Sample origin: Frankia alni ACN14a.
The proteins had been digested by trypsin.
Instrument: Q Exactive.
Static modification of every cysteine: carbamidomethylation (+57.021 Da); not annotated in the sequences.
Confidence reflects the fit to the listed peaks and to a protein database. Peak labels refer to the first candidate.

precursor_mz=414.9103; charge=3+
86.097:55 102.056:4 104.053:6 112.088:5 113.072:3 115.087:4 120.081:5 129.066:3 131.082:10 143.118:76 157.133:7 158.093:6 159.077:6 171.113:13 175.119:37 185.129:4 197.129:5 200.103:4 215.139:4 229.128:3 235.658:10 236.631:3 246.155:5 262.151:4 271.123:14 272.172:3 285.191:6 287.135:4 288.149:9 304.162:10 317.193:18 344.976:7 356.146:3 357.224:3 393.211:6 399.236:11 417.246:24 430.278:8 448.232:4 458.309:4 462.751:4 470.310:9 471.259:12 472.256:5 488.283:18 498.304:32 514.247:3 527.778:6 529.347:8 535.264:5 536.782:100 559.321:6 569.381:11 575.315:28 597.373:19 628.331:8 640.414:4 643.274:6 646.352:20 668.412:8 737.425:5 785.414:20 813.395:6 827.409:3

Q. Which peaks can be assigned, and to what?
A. 175.119 [y1 +R], 304.162 [y2 +E], 417.246 [y3 +L], 488.283 [y4 +A], 575.315 [y5 +S], 646.352 [y6 +A], 399.236 [b3 +IRE], 498.304 [b4 +V], 597.373 [b5 +V], 668.412 [b6 +A], 158.093 [y1-NH3], 287.135 [y2-NH3], 471.259 [y4-NH3], 737.425 [b7-H2O], 470.310 [a4], 569.381 [a5], 640.414 [a6], 86.097 [immonium L/I], 102.056 [immonium E], 112.088 [immonium R-NH3]

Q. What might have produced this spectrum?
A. IREVVASALER
Posterior probability: 0.99
Further peaks fit a co-eluting peptide: GLMRPEEIAAR (3+, m/z 414.89): 171.113 [b2], 246.155 [y2], 317.193 [y3], 430.278 [y4], 559.321 [y5], 785.414 [y7], 813.395 [b7]